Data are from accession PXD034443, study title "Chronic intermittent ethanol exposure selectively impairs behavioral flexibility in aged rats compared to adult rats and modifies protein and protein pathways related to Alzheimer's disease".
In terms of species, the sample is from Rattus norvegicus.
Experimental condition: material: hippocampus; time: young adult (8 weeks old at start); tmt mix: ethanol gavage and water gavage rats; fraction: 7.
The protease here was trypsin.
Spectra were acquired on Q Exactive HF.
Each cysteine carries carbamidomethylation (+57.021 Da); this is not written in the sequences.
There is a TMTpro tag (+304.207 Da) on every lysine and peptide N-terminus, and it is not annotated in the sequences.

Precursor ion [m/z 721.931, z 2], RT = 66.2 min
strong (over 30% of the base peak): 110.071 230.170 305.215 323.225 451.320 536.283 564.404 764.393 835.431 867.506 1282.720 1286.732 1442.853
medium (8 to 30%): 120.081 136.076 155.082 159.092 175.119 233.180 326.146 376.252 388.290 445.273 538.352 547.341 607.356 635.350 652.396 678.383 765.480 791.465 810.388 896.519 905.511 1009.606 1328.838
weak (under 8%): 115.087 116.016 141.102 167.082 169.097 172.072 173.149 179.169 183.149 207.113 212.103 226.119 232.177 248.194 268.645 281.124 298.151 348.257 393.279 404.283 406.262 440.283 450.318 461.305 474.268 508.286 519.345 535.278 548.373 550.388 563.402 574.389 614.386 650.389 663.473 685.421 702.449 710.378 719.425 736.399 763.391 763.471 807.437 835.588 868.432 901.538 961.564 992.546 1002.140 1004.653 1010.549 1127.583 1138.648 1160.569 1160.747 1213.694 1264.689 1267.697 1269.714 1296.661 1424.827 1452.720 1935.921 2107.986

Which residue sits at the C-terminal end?
K, lysine.

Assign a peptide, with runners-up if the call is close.
EIMLNSK (99%)

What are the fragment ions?
305.215 (tag ion), 406.262 (a1), 451.320 (y1), 519.345 (a2), 538.352 (y2), 547.341 (b2), 650.389 (a3), 652.396 (y3), 678.383 (b3), 763.471 (a4), 765.480 (y4), 791.465 (b4), 896.519 (y5), 905.511 (b5), 992.546 (b6), 1009.606 (y6), 1442.853 (prec)

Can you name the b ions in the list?
b2, b3, b4, b5 and b6.

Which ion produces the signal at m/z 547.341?
The m/z 547.341 peak is b2, meaning the first 2 residues (EI), charge 1+.